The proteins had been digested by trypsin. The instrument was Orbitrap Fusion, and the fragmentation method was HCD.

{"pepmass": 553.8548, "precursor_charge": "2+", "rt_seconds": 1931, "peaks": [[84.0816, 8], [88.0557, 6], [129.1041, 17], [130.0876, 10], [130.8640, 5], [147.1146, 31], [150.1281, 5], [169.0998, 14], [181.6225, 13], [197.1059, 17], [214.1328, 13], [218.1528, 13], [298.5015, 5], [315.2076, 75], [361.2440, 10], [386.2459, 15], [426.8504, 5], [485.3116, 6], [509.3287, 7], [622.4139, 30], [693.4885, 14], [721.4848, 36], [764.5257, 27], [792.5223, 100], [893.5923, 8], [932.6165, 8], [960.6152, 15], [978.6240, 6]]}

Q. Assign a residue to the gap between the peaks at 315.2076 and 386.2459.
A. They sit 71.0383 apart, and that matches alanine (A) (residue mass 71.0371).

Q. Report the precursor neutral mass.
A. 1105.695 Da. Working: subtract the proton mass 1.00728 from the m/z, then multiply by 2.

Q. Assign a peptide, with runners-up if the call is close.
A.
* GRPVVIVAPAK | 99%

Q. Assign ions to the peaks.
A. 147.1146 y1, 218.1528 y2, 315.2076 y3, 386.2459 y4, 485.3116 y5, 893.5923 y9, 214.1328 b2, 509.3287 b5, 622.4139 b6, 721.4848 b7, 361.2440 b7 2+, 792.5223 b8, 960.6152 b10, 129.1041 y1-H2O, 130.0876 y1-NH3, 197.1059 b2-NH3, 693.4885 a7, 764.5257 a8, 932.6165 a10, 169.0998 int AP, 84.0816 Imm-K-NH3

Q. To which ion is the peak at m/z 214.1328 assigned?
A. m/z: 214.1328 | Ion: b2 | Description: the first 2 residues (GR), charge 1+

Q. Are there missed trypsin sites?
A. No site was missed.